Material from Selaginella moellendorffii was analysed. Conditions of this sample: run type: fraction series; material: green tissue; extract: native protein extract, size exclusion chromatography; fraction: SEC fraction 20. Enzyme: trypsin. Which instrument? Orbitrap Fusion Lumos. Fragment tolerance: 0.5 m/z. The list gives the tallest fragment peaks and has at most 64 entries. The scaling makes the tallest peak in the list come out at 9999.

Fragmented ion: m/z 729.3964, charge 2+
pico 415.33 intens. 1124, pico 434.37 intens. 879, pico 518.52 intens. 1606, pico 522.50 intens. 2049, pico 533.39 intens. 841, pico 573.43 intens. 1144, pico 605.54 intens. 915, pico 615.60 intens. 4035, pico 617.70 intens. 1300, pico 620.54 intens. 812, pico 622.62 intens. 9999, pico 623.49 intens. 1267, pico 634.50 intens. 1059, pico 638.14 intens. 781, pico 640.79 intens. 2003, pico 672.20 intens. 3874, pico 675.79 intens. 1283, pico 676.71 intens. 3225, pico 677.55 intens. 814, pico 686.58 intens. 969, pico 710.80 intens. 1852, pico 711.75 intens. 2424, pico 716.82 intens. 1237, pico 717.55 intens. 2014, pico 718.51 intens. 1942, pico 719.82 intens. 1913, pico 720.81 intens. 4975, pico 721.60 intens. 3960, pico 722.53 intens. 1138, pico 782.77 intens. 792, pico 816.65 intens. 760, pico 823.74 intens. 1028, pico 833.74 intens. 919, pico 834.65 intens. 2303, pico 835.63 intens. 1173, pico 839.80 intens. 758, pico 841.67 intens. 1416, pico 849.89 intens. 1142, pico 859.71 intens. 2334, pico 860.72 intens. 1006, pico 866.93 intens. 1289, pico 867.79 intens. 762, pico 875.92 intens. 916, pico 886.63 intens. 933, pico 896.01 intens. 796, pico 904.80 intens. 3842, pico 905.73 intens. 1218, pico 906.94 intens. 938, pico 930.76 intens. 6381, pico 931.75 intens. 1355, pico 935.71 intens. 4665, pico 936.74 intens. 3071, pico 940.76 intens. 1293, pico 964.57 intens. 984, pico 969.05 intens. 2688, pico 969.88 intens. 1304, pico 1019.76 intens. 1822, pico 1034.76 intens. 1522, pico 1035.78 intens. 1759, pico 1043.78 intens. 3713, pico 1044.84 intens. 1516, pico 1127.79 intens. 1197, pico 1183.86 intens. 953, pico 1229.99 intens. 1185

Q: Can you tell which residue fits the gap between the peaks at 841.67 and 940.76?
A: Observed 99.09, residue mass 99.07, matched to valine (V).

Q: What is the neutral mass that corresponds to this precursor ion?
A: 1456.778 Da; that is (m/z − 1.00728) times 2.

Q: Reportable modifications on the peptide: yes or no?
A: No, nothing to report.

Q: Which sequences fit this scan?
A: DLGELAELVNEKK
Match confidence: 99%

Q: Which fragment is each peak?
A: 930.76 [y8], 720.81 [precursor-H2O++], 615.60 [y11++], 672.20 [y12++], 1043.78 [y9], 859.71 [y7], 522.50 [y9++], 518.52 [y4], 1044.84 [y9 iso1], 841.67 [b8], 931.75 [y8 iso1], 617.70 [y5], 940.76 [b9], 1229.99 [y11], 415.33 [b4], 860.72 [y7 iso1], 1183.86 [b11]

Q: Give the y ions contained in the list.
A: y4, y5, y7, y8, y9, y11 and y12.